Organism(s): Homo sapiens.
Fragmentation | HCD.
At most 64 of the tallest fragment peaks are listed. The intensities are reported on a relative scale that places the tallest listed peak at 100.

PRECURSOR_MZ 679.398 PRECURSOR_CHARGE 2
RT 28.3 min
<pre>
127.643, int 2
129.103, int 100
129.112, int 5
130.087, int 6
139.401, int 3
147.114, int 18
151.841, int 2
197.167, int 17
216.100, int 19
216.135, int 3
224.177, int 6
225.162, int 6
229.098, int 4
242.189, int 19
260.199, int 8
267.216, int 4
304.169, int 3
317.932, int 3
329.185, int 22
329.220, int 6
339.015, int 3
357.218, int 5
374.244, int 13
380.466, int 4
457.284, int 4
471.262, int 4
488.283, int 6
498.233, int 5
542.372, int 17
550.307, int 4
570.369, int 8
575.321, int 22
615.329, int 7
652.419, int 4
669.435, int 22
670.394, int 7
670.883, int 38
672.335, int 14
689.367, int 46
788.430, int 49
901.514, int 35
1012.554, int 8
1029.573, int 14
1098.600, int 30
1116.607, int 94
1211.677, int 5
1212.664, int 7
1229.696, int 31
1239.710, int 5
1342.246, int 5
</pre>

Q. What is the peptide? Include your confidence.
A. KLSQLVNSNNLK
Estimated confidence: very strong

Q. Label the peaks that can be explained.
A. y1-H2O+ (129.103), y1-NH3+ (130.087), y1+ (147.114), internal-SQ (216.100), b2-H2O+ (224.177), b2-NH3+ (225.162), b2+ (242.189), y2+ (260.199), internal-LSQ (329.185), b3+ (329.220), y3-NH3+ (357.218), y3+ (374.244), b4+ (457.284), y4-NH3+ (471.262), y4+ (488.283), a5+ (542.372), b5+ (570.369), y5+ (575.321), b6-NH3+ (652.419), b6+ (669.435), p-H2O++ (670.394), p-NH3++ (670.883), y6-NH3+ (672.335), y6+ (689.367), y7+ (788.430), y8+ (901.514), y9-NH3+ (1012.554), y9+ (1029.573), b10+ (1098.600), y10+ (1116.607), b11+ (1211.677), y11-NH3+ (1212.664), y11+ (1229.696)

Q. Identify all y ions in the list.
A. y1, y2, y3, y4, y5, y6, y7, y8, y9, y10 and y11.

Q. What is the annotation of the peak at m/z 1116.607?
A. m/z 1116.607 is assigned as y10+, that is, the last 10 residues (SQLVNSNNLK), charge 1+.

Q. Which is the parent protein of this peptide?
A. Carboxypeptidase A4 (CPA4, Q9UI42), residues 39 to 50.